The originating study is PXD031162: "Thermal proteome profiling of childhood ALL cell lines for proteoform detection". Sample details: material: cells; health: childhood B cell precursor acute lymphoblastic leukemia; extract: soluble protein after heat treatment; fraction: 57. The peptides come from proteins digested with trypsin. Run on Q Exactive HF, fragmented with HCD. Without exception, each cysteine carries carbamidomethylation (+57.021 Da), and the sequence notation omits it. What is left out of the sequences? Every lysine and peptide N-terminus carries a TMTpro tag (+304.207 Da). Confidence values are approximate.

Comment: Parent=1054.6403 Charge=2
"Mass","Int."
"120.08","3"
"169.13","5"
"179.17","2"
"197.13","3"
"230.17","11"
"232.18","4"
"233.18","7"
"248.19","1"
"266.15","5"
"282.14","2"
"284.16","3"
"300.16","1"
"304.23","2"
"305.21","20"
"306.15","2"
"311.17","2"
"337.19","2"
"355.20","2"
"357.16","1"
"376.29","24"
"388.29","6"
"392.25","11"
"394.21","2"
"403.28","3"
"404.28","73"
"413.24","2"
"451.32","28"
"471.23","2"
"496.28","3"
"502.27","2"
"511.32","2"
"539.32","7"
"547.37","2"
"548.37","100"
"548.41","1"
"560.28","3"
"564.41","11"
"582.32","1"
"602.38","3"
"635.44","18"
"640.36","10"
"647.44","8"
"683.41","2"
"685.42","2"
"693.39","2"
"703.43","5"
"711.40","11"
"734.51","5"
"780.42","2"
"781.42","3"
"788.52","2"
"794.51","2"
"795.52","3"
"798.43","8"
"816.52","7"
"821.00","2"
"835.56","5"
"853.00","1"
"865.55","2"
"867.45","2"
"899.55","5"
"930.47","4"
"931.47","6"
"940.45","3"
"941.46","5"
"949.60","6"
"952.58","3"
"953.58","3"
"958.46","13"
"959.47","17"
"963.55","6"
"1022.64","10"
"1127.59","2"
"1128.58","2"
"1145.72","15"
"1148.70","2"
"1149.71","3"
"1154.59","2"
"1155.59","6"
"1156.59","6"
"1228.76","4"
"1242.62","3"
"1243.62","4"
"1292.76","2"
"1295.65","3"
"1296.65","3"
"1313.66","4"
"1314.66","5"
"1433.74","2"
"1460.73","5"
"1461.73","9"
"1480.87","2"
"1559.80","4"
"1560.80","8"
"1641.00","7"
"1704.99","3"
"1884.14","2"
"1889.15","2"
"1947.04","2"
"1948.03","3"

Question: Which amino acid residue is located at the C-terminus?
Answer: That is lysine (K).

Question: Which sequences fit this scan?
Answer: VPTTLM(+15.99)PVNTVALK, high

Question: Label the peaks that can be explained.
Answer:
mz,ion
451.32,y1
564.41,y2
635.44,y3
734.51,y4
835.56,y5
949.60,y6
1145.72,y8
1292.76,y9
1704.99,y13
853.00,y13(2+)
404.28,b1
602.38,b3
703.43,b4
816.52,b5
963.55,b6
1228.76,y9-64
1641.00,y13-64
821.00,y13-64(2+)
685.42,b4-18
899.55,b6-64
1480.87,b12-64
376.29,a1
788.52,a5
1022.64,p-64(2+)
282.14,int. PTT-18
300.16,int. PTT
311.17,int. PVN
413.24,int. PTTL
560.28,int. PTTLM(+15.99)
582.32,int. PVNTVA
305.21,whole tag

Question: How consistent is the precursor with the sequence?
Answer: Computed m/z 1054.6359, giving +4.2 ppm error.

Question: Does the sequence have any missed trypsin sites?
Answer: Missed sites: 0.

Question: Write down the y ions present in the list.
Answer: y1, y2, y3, y4, y5, y6, y8, y9 and y13.